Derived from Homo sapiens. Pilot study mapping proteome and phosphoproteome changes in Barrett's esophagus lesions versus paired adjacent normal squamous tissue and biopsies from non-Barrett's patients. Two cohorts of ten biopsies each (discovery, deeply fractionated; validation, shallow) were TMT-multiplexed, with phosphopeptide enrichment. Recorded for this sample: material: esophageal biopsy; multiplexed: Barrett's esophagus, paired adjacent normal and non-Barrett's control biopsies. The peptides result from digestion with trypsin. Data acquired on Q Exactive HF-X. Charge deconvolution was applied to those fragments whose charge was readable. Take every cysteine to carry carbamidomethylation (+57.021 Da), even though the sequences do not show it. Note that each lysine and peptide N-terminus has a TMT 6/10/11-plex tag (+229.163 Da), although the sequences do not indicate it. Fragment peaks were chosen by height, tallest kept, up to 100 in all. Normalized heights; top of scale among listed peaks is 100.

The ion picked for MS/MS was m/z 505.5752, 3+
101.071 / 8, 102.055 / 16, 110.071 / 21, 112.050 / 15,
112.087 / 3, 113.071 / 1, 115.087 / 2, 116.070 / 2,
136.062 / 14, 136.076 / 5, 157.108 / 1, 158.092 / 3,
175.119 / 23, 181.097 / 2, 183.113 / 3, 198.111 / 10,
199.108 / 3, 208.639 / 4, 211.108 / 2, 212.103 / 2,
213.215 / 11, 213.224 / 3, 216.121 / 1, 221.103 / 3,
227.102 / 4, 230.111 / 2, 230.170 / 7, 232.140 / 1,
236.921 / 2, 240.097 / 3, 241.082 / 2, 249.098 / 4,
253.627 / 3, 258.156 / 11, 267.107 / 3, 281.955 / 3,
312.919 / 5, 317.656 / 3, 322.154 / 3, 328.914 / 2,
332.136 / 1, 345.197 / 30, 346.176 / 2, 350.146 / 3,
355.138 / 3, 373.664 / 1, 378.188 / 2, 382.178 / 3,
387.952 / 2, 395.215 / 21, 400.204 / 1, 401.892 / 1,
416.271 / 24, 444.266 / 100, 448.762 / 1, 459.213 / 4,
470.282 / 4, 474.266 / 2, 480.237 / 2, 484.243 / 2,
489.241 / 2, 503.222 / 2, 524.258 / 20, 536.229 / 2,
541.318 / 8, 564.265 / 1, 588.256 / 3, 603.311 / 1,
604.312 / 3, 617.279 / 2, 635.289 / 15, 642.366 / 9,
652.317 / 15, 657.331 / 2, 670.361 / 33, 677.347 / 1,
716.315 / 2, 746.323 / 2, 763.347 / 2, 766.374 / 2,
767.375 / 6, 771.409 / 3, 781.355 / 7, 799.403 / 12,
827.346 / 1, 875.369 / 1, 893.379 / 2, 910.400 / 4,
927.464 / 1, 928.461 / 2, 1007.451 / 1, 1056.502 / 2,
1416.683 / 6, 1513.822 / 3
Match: DVPEEQEHM[Oxidation]R
Match probability: 99%
Alternative assignments: none found
Modifications: oxidation on M9
Protein: 1-acyl-sn-glycerol-3-phosphate acyltransferase epsilon (AGPAT5, Q9NUQ2)
Taxon: Homo sapiens
Measured neutral mass: 1513.704 Da
Assigned peaks: 175.119 [y1], 322.154 [y2], 459.213 [y3], 230.111 [y3^2], 588.256 [y4], 716.315 [y5], 536.229 [y8^2], 345.197 [b1], 444.266 [b2], 541.318 [b3], 670.361 [b4], 799.403 [b5], 927.464 [b6], 1056.502 [b7], 157.108 [y1-H2O], 158.092 [y1-NH3], 258.156 [y2-CH4SO], 395.215 [y3-CH4SO], 198.111 [y3-CH4SO^2], 524.258 [y4-CH4SO], 652.317 [y5-CH4SO], 350.146 [y5-NH3^2], 781.355 [y6-CH4SO], 827.346 [y6-H2O], 910.400 [y7-CH4SO], 1007.451 [y8-CH4SO], 416.271 [a2], 642.366 [a4], 771.409 [a5], 484.243 [prec-CH4SO^3], 199.108 [int PE-CO], 227.102 [int PE], 249.098 [int EH-H2O], 267.107 [int EH], 101.071 [imm. Q], 102.055 [imm. E], 110.071 [imm. H], 112.087 [imm. R-NH3], 230.170 [intact tag]